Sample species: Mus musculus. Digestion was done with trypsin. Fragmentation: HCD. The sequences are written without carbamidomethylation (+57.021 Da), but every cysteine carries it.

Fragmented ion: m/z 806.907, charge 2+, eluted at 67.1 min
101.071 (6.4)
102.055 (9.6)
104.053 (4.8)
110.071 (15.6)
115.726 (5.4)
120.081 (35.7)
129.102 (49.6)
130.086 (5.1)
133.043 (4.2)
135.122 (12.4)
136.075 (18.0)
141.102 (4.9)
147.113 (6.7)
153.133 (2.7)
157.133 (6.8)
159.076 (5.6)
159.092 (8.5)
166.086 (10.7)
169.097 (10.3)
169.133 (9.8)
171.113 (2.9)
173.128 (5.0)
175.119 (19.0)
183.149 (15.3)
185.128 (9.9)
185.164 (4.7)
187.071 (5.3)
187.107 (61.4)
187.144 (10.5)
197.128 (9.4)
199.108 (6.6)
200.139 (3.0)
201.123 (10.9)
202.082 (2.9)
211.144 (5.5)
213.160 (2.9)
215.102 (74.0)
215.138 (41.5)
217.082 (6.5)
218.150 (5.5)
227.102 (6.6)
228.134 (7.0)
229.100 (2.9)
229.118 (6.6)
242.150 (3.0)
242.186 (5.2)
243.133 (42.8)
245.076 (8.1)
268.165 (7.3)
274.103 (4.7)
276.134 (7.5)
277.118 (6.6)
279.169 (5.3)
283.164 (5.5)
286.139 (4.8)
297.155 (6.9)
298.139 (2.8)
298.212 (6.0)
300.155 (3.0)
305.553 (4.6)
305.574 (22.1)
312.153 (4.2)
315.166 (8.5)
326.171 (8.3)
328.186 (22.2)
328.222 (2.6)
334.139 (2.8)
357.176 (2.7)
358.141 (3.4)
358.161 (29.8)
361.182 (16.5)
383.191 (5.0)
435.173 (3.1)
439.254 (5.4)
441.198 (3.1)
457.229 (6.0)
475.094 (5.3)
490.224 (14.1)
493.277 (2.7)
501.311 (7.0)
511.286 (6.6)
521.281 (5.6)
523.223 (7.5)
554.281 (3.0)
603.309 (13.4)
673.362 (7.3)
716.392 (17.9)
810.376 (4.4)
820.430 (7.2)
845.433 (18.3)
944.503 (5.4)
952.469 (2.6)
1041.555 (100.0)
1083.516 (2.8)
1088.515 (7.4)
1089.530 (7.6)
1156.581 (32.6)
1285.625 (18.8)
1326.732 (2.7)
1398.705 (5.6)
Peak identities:
y1 +R: 175.119
y3 +GE: 361.182
y4 +E: 490.224
y5 +I: 603.309
y6 +L: 716.392
y7 +E: 845.433
y8 +V: 944.503
y9 +P: 1041.555
y9++: 521.281
y10 +D: 1156.581
y11 +E: 1285.625
y12 +L: 1398.705
b2 +DV: 215.102
b3 +L: 328.186
b4 +E: 457.229
a2: 187.107
internal IEG: 300.155
internal DPV: 312.153
internal PVE: 326.171
internal LED: 358.161
internal PVEL: 439.254
internal EDPV: 441.198
imm(E): 102.055
Ranked matches:
- DVLEDPVELIEGER [99%]
PTMs: none; Chemical formula: C69H113N17O27; Calculated mass: 1611.7992 Da; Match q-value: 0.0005; Order taken from the database: D1-V2, G12-E13